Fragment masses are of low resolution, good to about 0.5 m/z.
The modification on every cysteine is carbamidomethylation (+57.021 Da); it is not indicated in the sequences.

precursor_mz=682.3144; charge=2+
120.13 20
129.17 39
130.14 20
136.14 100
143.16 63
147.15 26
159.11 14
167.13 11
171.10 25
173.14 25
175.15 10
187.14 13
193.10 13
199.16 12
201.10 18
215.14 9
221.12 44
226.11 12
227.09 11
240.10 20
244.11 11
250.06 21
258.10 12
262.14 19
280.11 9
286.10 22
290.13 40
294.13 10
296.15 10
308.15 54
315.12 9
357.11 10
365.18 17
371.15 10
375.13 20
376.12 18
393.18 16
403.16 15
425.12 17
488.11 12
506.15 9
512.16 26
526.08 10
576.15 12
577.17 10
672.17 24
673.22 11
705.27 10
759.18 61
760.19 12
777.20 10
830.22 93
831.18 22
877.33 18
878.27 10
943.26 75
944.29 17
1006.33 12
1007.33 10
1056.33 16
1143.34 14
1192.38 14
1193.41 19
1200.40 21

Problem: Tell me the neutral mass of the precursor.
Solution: 1362.614 Da, i.e. (m/z − 1.00728) × 2.

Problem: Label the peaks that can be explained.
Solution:
129.17: y1-H2O+
147.15: y1+
193.10: a2+
221.12: b2+
244.11: y2-H2O+
262.14: y2+
280.11: a3+
290.13: b3-H2O+
308.15: b3+
393.18: a4+
403.16: b4-H2O+
425.12: y3+
506.15: a5+
512.16: y4+
672.17: y5+
759.18: y6+
760.19: y6+ iso1
830.22: y7+
831.18: y7+ iso1
943.26: y8+
944.29: y8+ iso1
1056.33: y9+
1143.34: y10+
1200.40: y11+

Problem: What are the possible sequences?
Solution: YGSLLASCSYDK
Estimated probability: 0.99
Alternatives: none in contention

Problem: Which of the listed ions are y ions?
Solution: y1, y2, y3, y4, y5, y6, y7, y8, y9, y10 and y11.

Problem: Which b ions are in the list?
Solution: b2 and b3.

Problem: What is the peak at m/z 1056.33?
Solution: The peak at m/z 1056.33 is assigned to y9+, which represents the last 9 residues (LLASCSYDK), charge 1+.